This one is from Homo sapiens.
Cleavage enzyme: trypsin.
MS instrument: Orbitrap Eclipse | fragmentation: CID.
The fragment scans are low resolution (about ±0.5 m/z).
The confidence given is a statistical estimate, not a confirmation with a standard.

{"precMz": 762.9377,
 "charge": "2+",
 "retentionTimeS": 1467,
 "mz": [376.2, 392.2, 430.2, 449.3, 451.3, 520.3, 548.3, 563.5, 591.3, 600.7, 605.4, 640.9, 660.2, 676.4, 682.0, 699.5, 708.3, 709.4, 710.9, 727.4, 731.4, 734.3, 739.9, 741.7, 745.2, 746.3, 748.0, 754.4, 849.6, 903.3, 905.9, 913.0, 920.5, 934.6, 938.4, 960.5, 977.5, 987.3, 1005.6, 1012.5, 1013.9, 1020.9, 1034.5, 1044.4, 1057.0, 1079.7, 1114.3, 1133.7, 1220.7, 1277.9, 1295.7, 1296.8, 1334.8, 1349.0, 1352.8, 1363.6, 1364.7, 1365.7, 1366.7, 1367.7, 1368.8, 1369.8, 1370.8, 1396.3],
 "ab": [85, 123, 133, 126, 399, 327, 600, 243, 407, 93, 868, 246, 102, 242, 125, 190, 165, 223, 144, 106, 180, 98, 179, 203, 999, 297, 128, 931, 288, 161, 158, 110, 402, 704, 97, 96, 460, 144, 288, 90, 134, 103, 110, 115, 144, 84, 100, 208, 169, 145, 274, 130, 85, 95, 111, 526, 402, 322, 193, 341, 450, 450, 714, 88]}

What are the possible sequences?
* [TMTpro]-SGAAGNSAGPK[TMTpro], probability 99%

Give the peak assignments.
754.4 -> p-18^2+, 605.4 -> y(3), 934.6 -> y(7), 548.3 -> y(2), 977.5 -> b(9), 591.3 -> b(4), 920.5 -> b(8), 451.3 -> y(1), 520.3 -> b(3), 849.6 -> b(7), 1005.6 -> y(8), 676.4 -> y(4), 1133.7 -> y(10), 449.3 -> b(2), 392.2 -> b(1), 960.5 -> b(9)-17

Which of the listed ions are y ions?
y1, y2, y3, y4, y7, y8 and y10.

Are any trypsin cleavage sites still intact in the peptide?
None.